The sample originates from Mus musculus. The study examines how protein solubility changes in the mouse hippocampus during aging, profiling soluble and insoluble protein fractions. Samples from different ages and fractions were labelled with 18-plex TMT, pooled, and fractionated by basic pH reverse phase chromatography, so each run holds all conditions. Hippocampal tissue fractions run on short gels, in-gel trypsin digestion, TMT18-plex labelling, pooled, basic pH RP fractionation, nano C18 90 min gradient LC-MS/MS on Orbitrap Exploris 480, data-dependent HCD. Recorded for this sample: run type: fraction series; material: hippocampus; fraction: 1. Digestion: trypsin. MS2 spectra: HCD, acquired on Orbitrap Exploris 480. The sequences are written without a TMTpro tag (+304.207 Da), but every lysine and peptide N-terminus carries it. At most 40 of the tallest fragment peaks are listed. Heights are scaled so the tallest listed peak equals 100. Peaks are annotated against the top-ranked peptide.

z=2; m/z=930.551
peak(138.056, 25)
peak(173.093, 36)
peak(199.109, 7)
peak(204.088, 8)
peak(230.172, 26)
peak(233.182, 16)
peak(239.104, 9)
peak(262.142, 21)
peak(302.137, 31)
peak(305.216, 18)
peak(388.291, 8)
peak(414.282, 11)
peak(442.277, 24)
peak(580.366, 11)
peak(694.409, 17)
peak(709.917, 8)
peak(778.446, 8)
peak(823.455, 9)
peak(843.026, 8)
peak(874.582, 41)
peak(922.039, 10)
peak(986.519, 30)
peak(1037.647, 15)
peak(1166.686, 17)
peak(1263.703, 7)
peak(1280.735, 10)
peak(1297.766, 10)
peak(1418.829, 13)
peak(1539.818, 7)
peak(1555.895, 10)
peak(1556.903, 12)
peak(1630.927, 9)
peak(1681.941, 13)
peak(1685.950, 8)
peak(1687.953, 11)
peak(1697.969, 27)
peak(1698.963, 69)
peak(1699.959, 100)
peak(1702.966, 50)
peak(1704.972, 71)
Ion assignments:
mz,ion
305.216,intact tag
414.282,a1
442.277,b1
580.366,y2
694.409,y3
709.917,y6²⁺
823.455,y4
874.582,b2
922.039,prec-NH3²⁺
986.519,y5
1037.647,b3
1166.686,b4
1263.703,b5-NH3
1280.735,b5
1418.829,y6
Peptide: HKYENKE
Conf.: high, 99%
Also possible: n/a
Chemical formula: C65[13C]21H137N15[15N]6O23
Calculated monoisotopic mass: 1859.0723 Da
Explained intensity: 29%
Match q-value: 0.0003
Neutral mass: 1859.087 Da
Order not fixed by the main ion series: K6-E7